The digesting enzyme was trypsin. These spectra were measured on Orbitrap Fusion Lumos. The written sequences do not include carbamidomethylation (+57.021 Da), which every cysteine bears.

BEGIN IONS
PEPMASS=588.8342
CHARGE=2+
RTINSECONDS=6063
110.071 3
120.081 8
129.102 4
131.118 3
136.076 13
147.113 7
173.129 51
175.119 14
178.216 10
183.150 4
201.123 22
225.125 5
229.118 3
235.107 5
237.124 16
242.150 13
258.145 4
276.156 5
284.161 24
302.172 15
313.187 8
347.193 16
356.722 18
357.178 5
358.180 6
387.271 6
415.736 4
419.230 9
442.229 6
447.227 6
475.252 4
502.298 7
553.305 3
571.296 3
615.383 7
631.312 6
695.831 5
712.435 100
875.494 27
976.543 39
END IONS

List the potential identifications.
SLTYPLDLVR (99%)

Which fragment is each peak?
175.12 y1; 387.27 y3; 502.30 y4; 615.38 y5; 712.44 y6; 356.72 y6^2; 875.49 y7; 976.54 y8; 201.12 b2; 302.17 b3; 284.16 b3-H2O; 447.23 b4-H2O; 173.13 a2; 229.12 internal LD; 475.25 internal LTYP; 136.08 imm Y

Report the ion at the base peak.
The peak at m/z 712.435 is y6: the last 6 residues (PLDLVR), charge 1+.

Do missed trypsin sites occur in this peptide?
Missed sites: 0.

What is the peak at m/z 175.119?
Peak m/z 175.119 -> y1: the last residue (R), charge 1+.

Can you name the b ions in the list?
b2 and b3.